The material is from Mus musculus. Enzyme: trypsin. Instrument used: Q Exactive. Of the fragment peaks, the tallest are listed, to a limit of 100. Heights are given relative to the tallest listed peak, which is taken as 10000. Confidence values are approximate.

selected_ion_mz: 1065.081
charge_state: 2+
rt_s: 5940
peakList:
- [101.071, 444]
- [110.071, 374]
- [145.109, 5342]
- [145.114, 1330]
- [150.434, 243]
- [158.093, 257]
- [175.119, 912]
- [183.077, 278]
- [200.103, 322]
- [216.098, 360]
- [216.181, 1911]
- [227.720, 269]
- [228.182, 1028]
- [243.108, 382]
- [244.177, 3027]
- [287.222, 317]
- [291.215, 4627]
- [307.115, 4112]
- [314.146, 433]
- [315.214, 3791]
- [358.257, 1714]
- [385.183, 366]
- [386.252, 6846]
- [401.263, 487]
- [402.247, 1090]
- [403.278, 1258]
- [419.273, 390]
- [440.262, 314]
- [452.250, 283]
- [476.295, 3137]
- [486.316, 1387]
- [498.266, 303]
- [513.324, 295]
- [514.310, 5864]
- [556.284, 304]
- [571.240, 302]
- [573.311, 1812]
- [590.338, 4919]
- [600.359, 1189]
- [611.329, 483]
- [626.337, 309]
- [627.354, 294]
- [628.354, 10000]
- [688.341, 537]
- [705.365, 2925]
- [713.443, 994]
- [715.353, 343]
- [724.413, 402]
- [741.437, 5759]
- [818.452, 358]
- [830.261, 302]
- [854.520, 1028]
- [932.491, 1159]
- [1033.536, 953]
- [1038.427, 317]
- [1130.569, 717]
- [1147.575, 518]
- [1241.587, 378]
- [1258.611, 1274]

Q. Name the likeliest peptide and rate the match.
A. [iTRAQ4plex]-VAAQNLIQNTNIDNGQK[iTRAQ4plex]
Match confidence: very strong, 99%
Close rivals: none

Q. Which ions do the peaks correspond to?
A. immonium Q = 101.07 | intact tag = 145.11 | internal AQ = 200.10 | internal NT = 216.10 | a1 = 216.18 | internal QN = 243.11 | b1 = 244.18 | a2 = 287.22 | y1 = 291.22 | internal AQN = 314.15 | b2 = 315.21 | a3 = 358.26 | internal AAQN = 385.18 | b3 = 386.25 | y2-18 = 401.26 | y2-17 = 402.25 | y2 = 419.27 | y3 = 476.30 | a4 = 486.32 | b4 = 514.31 | y4-17 = 573.31 | y4 = 590.34 | a5 = 600.36 | b5-17 = 611.33 | b5 = 628.35 | y5-17 = 688.34 | y5 = 705.37 | a6 = 713.44 | b6-17 = 724.41 | b6 = 741.44 | y6 = 818.45 | b7 = 854.52 | y7 = 932.49 | y8 = 1033.54 | y9 = 1147.58 | y10-17 = 1258.61

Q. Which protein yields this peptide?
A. Mediator of RNA polymerase II transcription subunit 29 (Med29, Q9DB91), residues 76 to 92.